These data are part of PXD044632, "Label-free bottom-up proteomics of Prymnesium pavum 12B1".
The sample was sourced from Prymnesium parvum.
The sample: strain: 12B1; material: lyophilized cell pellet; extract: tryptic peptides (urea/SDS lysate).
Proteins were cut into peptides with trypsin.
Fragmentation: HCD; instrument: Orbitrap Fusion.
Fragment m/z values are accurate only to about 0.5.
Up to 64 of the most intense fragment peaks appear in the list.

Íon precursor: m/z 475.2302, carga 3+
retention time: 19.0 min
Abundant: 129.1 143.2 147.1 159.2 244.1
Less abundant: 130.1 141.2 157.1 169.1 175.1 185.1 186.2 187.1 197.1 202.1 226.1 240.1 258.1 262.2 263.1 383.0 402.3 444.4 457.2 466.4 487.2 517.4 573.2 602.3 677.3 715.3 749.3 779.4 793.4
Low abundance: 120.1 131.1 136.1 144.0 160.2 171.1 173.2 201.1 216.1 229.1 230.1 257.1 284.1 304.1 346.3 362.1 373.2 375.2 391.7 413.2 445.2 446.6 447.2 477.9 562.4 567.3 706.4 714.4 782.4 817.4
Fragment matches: 147.1 = y_1; 346.3 = y_3; 573.2 = y_5; 817.4 = y_7; 477.9 = y_8++; 187.1 = b_2; 284.1 = b_3; 383.0 = b_4; 304.1 = b_6++; 129.1 = y_1-H2O; 257.1 = y_2-H2O; 169.1 = b_2-H2O; 159.2 = a_2
Peptide call: DAPVSHDEQVAQK
Confidence in the match: 99%
PTMs: none; Elemental formula: C59H94N18O23; Precursor error: -3.6 ppm; Matched intensity: 28%; Backbone bonds with an ion: 8 of 12; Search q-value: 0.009; Source protein: Glutamine-dependent NAD(+) synthetase (AB1Y20_022851, A0AB34JEL2); Protein's organism: Prymnesium parvum; Order not shown by the fragments: D1-A2, D7-E8, Q9-V10, A11-Q12